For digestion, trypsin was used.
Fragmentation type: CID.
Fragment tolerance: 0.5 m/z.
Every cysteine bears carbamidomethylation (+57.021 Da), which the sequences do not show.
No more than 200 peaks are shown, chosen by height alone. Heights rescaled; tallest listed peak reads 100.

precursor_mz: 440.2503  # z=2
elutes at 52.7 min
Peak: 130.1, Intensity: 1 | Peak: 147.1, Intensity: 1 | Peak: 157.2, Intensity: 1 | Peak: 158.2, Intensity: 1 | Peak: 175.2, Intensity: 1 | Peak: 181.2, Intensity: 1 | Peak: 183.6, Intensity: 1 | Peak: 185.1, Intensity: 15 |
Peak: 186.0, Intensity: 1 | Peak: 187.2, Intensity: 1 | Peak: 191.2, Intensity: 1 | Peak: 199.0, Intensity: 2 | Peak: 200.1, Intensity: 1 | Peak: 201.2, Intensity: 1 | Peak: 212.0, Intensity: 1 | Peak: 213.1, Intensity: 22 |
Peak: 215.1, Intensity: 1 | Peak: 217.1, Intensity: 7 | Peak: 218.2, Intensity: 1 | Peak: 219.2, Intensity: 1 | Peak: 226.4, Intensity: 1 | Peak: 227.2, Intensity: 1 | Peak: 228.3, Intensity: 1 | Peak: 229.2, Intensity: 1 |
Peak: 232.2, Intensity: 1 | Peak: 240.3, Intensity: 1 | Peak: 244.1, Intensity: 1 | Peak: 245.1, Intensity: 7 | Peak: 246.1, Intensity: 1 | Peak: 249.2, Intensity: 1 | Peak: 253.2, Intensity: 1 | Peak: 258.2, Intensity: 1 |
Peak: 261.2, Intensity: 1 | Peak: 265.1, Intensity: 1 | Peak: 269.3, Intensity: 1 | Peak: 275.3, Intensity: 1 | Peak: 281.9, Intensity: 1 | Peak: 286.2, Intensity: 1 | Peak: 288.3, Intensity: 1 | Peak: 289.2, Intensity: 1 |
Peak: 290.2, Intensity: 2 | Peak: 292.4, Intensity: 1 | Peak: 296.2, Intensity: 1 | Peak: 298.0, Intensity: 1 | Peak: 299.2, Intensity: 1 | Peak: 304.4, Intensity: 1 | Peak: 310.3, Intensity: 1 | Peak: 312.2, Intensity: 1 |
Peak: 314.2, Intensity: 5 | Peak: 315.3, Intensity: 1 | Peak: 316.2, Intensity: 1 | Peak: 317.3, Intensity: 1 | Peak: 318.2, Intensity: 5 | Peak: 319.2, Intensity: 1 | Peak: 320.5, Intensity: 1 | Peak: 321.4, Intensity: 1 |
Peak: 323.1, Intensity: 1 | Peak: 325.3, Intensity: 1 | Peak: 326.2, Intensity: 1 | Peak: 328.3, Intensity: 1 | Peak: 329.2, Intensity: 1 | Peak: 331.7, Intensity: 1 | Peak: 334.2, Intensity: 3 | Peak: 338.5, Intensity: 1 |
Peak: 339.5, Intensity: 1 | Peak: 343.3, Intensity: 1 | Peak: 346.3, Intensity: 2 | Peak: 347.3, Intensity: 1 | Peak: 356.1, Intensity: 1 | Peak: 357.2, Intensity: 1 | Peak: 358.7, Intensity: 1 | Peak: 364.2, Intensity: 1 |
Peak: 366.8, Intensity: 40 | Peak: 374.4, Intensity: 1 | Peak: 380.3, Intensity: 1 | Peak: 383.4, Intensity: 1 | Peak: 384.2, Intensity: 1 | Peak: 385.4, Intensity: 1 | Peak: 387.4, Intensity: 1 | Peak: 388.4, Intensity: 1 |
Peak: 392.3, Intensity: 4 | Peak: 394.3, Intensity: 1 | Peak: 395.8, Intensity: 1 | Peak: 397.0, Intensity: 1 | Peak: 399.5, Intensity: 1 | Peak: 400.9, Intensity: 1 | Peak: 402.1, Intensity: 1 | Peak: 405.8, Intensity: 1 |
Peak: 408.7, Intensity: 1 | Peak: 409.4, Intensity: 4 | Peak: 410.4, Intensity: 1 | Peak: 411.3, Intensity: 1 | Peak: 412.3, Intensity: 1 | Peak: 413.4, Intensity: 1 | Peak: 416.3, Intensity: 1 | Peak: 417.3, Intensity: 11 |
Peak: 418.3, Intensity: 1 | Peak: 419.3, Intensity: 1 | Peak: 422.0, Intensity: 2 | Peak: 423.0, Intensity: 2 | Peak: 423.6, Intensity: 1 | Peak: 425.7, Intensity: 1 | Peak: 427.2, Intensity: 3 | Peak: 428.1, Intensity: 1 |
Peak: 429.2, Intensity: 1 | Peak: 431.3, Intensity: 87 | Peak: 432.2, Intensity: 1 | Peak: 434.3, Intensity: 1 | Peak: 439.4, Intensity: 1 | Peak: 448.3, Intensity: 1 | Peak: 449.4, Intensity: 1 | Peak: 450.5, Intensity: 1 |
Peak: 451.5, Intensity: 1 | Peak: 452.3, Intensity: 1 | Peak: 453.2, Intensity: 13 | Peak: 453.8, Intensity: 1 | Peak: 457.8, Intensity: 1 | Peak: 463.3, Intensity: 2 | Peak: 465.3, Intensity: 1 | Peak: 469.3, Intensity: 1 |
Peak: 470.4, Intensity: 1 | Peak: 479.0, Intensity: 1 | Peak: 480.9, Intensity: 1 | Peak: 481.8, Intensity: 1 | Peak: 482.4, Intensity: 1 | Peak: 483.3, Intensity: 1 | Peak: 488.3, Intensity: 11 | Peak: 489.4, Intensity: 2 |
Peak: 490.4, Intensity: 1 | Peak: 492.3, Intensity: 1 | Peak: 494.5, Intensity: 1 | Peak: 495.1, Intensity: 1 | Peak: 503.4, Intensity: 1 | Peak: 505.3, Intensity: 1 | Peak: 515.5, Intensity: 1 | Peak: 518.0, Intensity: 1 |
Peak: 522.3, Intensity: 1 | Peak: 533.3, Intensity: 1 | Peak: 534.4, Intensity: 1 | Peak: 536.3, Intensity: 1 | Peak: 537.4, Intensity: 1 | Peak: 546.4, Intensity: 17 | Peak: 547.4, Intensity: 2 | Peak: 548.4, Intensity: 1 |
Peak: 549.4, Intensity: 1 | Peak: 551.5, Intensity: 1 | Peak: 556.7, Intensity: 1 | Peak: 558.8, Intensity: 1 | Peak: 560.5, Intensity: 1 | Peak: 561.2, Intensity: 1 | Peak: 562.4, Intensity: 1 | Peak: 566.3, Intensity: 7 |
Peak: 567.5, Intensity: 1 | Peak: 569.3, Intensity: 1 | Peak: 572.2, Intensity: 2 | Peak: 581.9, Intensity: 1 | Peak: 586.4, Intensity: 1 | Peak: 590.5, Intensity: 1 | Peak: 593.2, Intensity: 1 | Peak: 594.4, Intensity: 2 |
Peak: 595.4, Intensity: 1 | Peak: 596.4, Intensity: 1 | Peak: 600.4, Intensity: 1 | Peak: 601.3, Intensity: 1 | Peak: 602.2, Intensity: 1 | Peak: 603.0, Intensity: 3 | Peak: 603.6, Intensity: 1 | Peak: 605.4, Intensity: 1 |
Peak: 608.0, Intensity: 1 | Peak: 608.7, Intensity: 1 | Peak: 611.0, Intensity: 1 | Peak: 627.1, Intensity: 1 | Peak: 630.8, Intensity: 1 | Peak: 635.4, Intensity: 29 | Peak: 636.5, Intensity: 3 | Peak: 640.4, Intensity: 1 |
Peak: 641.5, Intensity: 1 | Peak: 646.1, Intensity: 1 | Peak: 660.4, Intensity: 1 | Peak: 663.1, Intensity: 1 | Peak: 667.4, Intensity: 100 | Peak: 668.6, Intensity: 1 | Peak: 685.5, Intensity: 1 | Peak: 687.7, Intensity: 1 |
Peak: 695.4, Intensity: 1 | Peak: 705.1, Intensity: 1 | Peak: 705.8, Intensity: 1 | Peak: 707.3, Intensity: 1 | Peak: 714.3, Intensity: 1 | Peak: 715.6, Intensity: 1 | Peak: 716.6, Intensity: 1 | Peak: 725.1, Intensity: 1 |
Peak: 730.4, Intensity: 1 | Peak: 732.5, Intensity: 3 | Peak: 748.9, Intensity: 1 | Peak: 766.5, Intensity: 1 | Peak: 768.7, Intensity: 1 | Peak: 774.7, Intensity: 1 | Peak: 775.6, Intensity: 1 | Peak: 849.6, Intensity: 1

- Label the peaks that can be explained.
  y3+ +YDR: 453.2
y4+ +L: 566.3
y5+ +T: 667.4
y5++: 334.2
b2+ +LV: 213.1
b3+ +T: 314.2
b4+ +L: 427.2
a2+: 185.1
p-H2O++: 431.3
b4+ isotope: 428.1
y4+ isotope: 567.5

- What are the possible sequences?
  LVTLYDR
Estimated confidence: very high

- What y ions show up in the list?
  y3, y4 and y5.

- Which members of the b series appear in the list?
  b2, b3 and b4.

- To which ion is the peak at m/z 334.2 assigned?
  The peak at m/z 334.2 is y5++: the last 5 residues (TLYDR), charge 2+.